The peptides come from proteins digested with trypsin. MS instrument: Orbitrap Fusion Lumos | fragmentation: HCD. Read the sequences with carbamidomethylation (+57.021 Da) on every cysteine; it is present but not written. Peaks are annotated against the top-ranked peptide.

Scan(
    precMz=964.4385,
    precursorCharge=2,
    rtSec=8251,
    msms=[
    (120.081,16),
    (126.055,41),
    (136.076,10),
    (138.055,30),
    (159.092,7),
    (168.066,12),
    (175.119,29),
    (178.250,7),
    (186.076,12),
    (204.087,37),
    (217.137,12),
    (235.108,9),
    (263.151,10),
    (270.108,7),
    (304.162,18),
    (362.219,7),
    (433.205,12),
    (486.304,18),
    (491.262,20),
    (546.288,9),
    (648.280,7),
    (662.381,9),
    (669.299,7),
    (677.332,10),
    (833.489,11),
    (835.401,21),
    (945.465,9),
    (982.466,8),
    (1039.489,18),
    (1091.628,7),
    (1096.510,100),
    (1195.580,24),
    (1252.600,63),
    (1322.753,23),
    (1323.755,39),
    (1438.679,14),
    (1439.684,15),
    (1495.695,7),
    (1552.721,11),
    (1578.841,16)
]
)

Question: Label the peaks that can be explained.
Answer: 175.12 y1; 304.16 y2; 433.21 y3; 546.29 y4; 677.33 y5; 835.40 y7; 982.47 y8; 1039.49 y9; 1096.51 y10; 1195.58 y11; 1252.60 y12; 1438.68 y13; 1552.72 y15; 669.30 b7-CH4SO; 120.08 immonium F; 159.09 immonium W; 1439.68 y13 iso1

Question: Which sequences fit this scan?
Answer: LDM[+15.9949]GGWGVGGFGTMLEER - 0.99